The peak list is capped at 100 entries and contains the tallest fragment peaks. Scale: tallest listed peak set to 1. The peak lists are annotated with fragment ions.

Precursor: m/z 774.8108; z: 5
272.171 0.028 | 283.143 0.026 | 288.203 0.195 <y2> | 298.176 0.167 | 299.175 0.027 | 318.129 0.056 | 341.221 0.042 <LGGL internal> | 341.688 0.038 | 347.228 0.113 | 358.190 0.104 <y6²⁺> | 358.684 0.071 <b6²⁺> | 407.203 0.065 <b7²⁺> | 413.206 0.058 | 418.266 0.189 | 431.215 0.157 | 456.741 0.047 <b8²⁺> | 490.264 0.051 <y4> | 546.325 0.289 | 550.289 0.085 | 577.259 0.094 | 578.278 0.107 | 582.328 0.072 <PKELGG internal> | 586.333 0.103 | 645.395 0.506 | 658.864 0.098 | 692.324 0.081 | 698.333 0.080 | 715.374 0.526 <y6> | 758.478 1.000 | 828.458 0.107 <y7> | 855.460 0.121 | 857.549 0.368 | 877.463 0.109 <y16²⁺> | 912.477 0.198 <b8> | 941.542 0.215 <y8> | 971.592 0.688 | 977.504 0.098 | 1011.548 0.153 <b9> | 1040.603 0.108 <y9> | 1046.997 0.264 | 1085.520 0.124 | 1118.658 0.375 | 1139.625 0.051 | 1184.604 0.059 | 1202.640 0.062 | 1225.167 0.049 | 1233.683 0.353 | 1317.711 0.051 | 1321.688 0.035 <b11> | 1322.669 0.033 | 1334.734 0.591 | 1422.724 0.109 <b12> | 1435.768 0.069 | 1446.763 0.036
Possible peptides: {"MPSRFPPVVFYTPKELGGLGMLSMGHVLIPQSDLR": "90%"}
Modifications: none; Chemical formula: C177H281N45O46S3; Monoisotopic mass: 3869.0194 Da; Matched intensity: 25%; Bond coverage: 13 of 34; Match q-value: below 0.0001; From protein: Pre-mRNA-processing-splicing factor 8 (Prpf8, Q99PV0); Protein positions: 1307-1341; Neutral mass: 3869.018 Da
Likely co-fragmented peptide: LTTDFNVIVQALSK/2 at m/z 774.94, with y3 347.228, y4 418.266, b4 431.215, y5 546.325, y6 645.395, b6 692.324, y7 758.478, y8 857.549, y9 971.592, y10 1118.658, b11 1202.640, y11 1233.683, y12 1334.734

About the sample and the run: Source organism: Mus musculus. Proteins were subjected to digestion with trypsin. Recorded with HCD fragmentation (instrument: Q Exactive HF-X).